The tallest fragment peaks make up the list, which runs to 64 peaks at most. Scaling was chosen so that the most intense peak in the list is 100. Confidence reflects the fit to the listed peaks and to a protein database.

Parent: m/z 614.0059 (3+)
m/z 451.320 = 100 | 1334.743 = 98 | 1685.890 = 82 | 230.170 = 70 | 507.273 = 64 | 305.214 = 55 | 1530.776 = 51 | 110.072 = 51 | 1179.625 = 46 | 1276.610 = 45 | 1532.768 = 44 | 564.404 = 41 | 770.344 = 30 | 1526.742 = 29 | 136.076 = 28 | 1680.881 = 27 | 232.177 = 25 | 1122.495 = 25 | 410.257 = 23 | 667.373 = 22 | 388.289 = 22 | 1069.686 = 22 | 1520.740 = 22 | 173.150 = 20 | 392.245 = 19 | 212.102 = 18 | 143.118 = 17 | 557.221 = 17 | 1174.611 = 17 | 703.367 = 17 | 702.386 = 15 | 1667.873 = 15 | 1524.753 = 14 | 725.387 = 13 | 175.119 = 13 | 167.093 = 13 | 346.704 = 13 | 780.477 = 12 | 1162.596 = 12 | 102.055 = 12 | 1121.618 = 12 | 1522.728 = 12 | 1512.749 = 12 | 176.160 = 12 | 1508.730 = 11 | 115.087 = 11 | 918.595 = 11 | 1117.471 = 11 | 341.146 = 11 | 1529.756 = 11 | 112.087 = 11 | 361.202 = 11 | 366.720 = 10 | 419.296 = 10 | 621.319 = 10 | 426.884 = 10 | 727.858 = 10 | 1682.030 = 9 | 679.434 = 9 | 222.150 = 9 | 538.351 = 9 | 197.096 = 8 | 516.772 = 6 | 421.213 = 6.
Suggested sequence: [TMTpro]-SN[Deamidated]GRPNETDIK[TMTpro] 0.99
Modified residues: a TMTpro tag on the N-terminus, deamidation on N2 and a TMTpro tag on K11; Elemental formula: C65[13C]14H132N18[15N]4O27; Monoisotopic mass: 1838.9983 Da; Precursor mass error: -1.3 ppm; Cleavages seen: 6 of 10; From protein: DNA (cytosine-5)-methyltransferase 1 (DNMT1, P26358); Residues: 1005-1015; Neutral mass: 1838.996 Da
Peaks accounted for:
451.320 y1
507.273 b2
305.214 whole tag
1276.610 b9
564.404 y2
667.373 y9²⁺
392.245 b1
557.221 int PNETD
703.367 b4-NH3
702.386 b4-H2O
780.477 y4
102.055 immonium E
341.146 int PNE
112.087 immonium R-NH3
679.434 y3

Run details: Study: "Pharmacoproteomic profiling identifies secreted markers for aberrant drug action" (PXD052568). Taxonomy: Homo sapiens. Experimental condition: strain: HepaRG. Digestion was done with trypsin.